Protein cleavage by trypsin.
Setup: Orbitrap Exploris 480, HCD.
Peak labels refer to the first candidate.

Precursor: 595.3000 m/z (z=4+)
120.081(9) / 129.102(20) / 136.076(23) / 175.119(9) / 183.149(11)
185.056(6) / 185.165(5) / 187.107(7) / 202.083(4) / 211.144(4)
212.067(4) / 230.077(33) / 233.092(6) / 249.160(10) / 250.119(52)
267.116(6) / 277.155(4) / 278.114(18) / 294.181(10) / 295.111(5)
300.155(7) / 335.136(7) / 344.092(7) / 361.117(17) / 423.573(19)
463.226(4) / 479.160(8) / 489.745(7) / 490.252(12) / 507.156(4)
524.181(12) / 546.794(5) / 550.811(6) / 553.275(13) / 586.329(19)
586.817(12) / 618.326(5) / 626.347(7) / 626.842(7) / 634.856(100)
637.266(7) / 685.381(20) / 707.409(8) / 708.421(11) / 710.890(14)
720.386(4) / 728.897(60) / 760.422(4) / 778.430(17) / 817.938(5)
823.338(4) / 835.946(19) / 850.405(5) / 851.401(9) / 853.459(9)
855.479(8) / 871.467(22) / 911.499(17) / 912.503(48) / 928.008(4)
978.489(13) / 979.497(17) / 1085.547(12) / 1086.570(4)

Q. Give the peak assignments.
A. 175.119 [y1 +R]; 550.811 [y8++]; 586.329 [y9++ +A]; 634.856 [y10++ +P]; 423.573 [y10+++]; 685.381 [y11++ +T]; 728.897 [y12++ +S]; 778.430 [y13++ +V]; 835.946 [y14++ +D]; 871.467 [y15++ +A]; 928.008 [y16++ +I]; 230.077 [b2 +DN]; 361.117 [b3 +M]; 524.181 [b4 +Y]; 637.266 [b5 +I]; 823.338 [b7 +AD]; 626.347 [y10-NH3++]; 720.386 [y12-NH3++]; 212.067 [b2-H2O]; 344.092 [b3-NH3]; 507.156 [b4-NH3]; 202.083 [a2]; 187.107 [internal VS]; 249.160 [internal YI-CO]; 267.116 [internal MY-CO]; 277.155 [internal YI]; 295.111 [internal MY]; 300.155 [internal IAD]; 120.081 [F immonium]; 136.076 [Y immonium]

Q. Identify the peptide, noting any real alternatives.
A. DNMYIADVSTPAQMFHILRR
Probability correct: 99%
Alternatives: none found

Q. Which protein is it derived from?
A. oxoglutarate dehydrogenase (succinyl-transferring) (Celly_1820, F0RC09, Cellulophaga lytica), residues 731 to 750.

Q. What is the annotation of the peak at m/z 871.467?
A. The peak at m/z 871.467 belongs to y15++, i.e. the last 15 residues (ADVSTPAQMFHILRR), charge 2+.

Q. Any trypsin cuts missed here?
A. The peptide has 1, after R19.